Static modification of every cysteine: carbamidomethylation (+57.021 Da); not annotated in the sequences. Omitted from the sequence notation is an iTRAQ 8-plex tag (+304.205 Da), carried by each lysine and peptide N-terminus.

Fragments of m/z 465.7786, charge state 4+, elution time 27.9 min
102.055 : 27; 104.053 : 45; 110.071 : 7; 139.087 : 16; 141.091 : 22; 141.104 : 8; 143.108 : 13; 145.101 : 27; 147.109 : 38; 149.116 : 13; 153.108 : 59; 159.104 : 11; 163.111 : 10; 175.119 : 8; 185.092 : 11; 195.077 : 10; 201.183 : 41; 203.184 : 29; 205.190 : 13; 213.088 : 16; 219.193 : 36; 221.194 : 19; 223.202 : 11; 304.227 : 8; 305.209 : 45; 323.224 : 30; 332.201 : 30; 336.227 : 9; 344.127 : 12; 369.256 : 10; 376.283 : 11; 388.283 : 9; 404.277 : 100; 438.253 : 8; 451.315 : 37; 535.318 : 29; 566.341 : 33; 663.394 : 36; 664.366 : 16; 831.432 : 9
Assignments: imm E = 102.055; imm M = 104.053; whole tag = 305.209; y3++ = 332.201; a1 = 376.283; b1 = 404.277; y1 = 451.315; b2 = 535.318; y2 = 566.341; y3 = 663.394; b3 = 664.366
Call: VMETKPDK (99%)
PTMs: only the fixed ones
Mass error: -5.4 ppm
Explained intensity: 44%
Bond coverage: 6 of 7
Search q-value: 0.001
Precursor neutral mass: 1859.085 Da
Stretches of unproven order: T4-K5

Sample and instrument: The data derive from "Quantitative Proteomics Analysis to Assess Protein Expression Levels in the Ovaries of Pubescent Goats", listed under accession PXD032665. The sample is from Capra hircus. Conditions of this sample: strain: Anhui white goat; material: ovary; itraq mix: prepubertal and pubertal ovaries. The digesting enzyme was trypsin. Instrument for these spectra: Q Exactive HF.